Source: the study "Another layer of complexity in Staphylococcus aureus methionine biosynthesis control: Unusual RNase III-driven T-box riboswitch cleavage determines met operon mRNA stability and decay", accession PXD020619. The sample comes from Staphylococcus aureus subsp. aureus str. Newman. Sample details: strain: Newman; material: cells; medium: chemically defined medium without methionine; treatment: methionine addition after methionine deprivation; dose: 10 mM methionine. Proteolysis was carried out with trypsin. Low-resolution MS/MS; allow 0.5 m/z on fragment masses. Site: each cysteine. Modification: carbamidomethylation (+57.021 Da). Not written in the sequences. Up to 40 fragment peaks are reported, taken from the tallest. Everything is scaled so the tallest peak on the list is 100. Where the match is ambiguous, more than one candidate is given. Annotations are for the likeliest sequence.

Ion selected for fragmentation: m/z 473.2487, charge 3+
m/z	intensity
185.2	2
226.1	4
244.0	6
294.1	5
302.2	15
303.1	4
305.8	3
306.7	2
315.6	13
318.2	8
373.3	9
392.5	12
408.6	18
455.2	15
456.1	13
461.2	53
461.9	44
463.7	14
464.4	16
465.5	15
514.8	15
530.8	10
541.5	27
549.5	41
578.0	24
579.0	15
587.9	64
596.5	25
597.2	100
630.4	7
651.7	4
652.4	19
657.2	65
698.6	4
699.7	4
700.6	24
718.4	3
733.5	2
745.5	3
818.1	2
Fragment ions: y5 at 630.4; y5²⁺ at 315.6; y6 +D at 745.5; y6²⁺ at 373.3; y7²⁺ +A at 408.6; y9²⁺ +ML at 530.8; y10²⁺ +N at 587.9; y10³⁺ at 392.5; y11²⁺ +E at 652.4; b2 +NE at 244.0; b2-H2O at 226.1; a4 at 461.2
Interpretation: NENMLADPEK[Label:13C(6)15N(2)]LK[Label:13C(6)15N(2)] - 99%
Modifications: a heavy SILAC label on K10 and a heavy SILAC label on K12
Elemental formula: C47[13C]12H100N12[15N]4O21S
Theoretical neutral mass: 1416.7254 Da
Precursor error: -0.8 ppm
Explained intensity: 30%
Cleavages seen: 6 of 11
Source protein: Leucine--tRNA ligase (leuS, A6QHU1)
Protein positions: 509-520
Protein's organism: Staphylococcus aureus
Residues the ladder does not order: M4-L5, P8-K12